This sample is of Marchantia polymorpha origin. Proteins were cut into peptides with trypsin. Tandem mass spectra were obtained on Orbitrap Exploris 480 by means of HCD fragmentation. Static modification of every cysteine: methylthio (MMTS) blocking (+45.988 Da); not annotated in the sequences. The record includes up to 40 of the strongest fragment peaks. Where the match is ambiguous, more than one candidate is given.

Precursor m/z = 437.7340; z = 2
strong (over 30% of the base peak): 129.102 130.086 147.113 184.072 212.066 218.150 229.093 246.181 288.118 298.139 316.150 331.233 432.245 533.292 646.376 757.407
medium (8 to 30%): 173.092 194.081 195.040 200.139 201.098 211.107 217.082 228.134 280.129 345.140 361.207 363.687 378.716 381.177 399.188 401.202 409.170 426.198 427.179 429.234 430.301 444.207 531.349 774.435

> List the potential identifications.
NNITADVK
Confidence: firm
Other possibilities: none

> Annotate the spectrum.
y1-18 (129.102), y1-17 (130.086), y1 (147.113), int(TA) (173.092), a2 (201.098), b2-17 (212.066), b2 (229.093), y2 (246.181), int(TAD) (288.118), y3 (361.207), int(ITAD) (401.202), b4-17 (426.198), y4 (432.245), y5 (533.292), y6 (646.376)
Likely interfering peptide: VQDTVIAK/2 at m/z 437.25, with y2 (218.150), b2 (228.134), y3 (331.233), y4 (430.301), b4 (444.207), y5 (531.349), y7 (774.435)